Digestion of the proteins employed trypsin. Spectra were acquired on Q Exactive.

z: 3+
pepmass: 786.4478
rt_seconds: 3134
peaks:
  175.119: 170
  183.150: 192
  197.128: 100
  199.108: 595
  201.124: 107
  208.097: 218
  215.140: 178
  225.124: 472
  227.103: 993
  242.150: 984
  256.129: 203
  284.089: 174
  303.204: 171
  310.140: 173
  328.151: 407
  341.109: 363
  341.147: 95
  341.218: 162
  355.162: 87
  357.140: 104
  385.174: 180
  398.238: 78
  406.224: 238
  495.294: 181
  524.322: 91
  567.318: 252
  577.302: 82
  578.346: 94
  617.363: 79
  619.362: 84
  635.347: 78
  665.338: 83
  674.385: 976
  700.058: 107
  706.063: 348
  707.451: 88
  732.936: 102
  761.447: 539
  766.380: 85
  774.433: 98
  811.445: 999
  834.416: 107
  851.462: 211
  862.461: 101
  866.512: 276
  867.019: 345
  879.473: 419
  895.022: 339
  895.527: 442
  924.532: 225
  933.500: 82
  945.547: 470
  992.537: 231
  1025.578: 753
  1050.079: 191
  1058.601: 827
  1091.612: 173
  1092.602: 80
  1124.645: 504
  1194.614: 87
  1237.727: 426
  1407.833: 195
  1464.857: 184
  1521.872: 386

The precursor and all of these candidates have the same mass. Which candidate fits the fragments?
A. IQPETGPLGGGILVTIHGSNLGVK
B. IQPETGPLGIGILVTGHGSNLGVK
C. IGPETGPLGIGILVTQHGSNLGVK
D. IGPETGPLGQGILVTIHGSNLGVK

Select A (IQPETGPLGGGILVTIHGSNLGVK). For the b and y ions, the match counts are 20 for A, 14 for B, 6 for C and 11 for D.

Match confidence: firm, 99%
Assigned peaks: 811.445 -> y(8); 227.103 -> PE internal; 242.150 -> b(2); 674.385 -> y(7); 1058.601 -> y(22) 2+; 1025.578 -> y(10); 199.108 -> PE-CO internal; 761.447 -> y(16) 2+; 1124.645 -> y(11); 225.124 -> b(2)-NH3; 945.547 -> y(20) 2+; 895.527 -> y(19) 2+ iso1; 1237.727 -> y(12); 328.151 -> PET internal; 1521.872 -> y(16); 706.063 -> y(22) 3+; 867.019 -> y(18) 2+ iso1; 895.022 -> y(19) 2+; 866.512 -> y(18) 2+; 406.224 -> y(8) 2+; 924.532 -> y(9); 256.129 -> TGP internal; 1407.833 -> y(14); 1050.079 -> y(22)-NH3 2+; 1464.857 -> y(15); 495.294 -> PLGGGI internal; 385.174 -> PETG internal; 215.140 -> TI internal; 310.140 -> PET-H2O internal; 303.204 -> y(3); 341.218 -> GGIL internal; 201.124 -> VT internal; 732.936 -> y(15) 2+; 197.128 -> TI-H2O internal; 355.162 -> QPE internal; 619.362 -> y(12) 2+; 617.363 -> y(6)